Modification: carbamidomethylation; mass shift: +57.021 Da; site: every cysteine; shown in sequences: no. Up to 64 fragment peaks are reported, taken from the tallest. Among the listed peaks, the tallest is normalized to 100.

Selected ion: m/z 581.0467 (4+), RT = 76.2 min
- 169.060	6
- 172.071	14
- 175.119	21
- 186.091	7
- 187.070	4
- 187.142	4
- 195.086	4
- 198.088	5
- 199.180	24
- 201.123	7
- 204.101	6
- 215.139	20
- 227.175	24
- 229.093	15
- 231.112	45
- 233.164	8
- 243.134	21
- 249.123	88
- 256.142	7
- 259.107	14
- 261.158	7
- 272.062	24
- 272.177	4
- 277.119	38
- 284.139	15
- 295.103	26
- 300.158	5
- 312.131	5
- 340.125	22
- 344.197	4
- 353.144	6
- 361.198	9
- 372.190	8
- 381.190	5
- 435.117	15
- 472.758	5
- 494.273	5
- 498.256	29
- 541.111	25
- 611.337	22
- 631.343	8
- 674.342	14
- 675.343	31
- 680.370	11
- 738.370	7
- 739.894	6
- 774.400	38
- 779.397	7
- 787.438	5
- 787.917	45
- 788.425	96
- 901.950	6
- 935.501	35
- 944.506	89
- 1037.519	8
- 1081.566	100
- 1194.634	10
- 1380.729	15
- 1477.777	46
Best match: EFIEGGNPPWLHGLYLHWR (confidence 99%)
Molecular formula: C112H153N29O26; Theoretical neutral mass: 2320.1542 Da; Error: +1.5 ppm; Matched intensity: 60%; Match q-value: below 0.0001; Observed mass: 2320.158 Da
Ions assigned: int(EG-H2O) at 169.060, int(GN) at 172.071, y1 at 175.119, int(EG) at 187.070, int(HG) at 195.086, int(IE-CO) at 215.139, int(GGN) at 229.093, int(FI-CO) at 233.164, int(IE) at 243.134, a2 at 249.123, int(PW-CO) at 256.142, b2-H2O at 259.107, int(FI) at 261.158, b2 at 277.119, int(PW) at 284.139, y2 at 361.198, b3-H2O at 372.190, int(PPW) at 381.190, y7^2+ at 472.758, int(PPWL) at 494.273, y3 at 498.256, y4 at 611.337, y5 at 774.400, y12-NH3^2+ at 779.397, y12^2+ at 787.917, y15^2+ at 901.950, y7 at 944.506, y8 at 1081.566, y9 at 1194.634, y10 at 1380.729, y11 at 1477.777

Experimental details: The analysed material came from Sordaria macrospora. Experimental condition: strain: R19027 (wild type); genotype: wild type; genome: PRJNA391581; material: mycelium; time: 7 days; medium: BMM liquid medium; method: trypsin digestion, pH 8. Enzyme: trypsin.